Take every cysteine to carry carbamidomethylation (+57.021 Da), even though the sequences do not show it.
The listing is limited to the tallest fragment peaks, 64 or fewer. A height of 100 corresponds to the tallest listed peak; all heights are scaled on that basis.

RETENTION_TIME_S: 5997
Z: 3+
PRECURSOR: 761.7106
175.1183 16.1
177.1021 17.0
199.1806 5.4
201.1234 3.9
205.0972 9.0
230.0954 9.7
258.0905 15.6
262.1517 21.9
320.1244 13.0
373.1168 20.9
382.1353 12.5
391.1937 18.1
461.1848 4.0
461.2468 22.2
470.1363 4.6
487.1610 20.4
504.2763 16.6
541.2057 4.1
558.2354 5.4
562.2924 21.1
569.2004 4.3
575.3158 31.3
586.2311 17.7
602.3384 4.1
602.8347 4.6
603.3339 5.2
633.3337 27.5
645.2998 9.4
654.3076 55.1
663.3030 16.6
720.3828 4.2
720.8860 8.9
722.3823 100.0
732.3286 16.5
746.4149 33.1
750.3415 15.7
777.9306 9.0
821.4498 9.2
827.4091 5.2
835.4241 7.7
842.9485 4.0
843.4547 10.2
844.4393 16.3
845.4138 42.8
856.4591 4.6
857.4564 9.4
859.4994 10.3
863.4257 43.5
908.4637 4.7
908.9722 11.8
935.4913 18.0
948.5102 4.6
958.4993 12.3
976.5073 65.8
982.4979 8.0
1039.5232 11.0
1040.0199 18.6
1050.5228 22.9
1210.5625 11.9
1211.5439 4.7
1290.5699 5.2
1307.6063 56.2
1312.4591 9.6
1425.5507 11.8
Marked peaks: y1 = 175.12, SL internal = 201.12, PC-CO internal = 230.10, PC internal = 258.09, y2 = 262.15, PCD internal = 373.12, b3 = 382.14, y3 = 391.19, b4-H2O = 461.18, PCDN internal = 487.16, y4 = 504.28, y5 = 575.32, PCDNV internal = 586.23, b6-H2O = 645.30, y11++ = 654.31, b6 = 663.30, y6 = 722.38, b7-H2O = 732.33, b7 = 750.34, y7 = 821.45, b8-H2O = 845.41, b8 = 863.43, y8 = 935.49, a9 = 948.51, b9-H2O = 958.50, b9 = 976.51, y9 = 1050.52, y10 = 1210.56, y11-NH3 = 1290.57, y11 = 1307.61
Candidates:
1) EDHPLASLLPCDNVFAIESR - 99%
Modified residues: only the fixed ones
Chemical formula: C99H155N27O33S
Calculated monoisotopic mass: 2282.1001 Da
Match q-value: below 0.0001
Protein: Bifunctional aspartokinase/homoserine dehydrogenase 2 (metL, P00562)
Residues: 757-776
Organism: Escherichia coli
Precursor neutral mass: 2282.110 Da
Order not shown by the fragments: E1-H3, P4-A6

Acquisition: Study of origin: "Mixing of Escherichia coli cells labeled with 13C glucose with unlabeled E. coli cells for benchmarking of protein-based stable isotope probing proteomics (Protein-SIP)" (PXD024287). The material is from Escherichia coli. Conditions of this sample: strain: K-12; material: cell pellet; medium: M9 minimal medium with glucose. Peptides were generated by digestion with trypsin. Measured on Q Exactive Plus (HCD).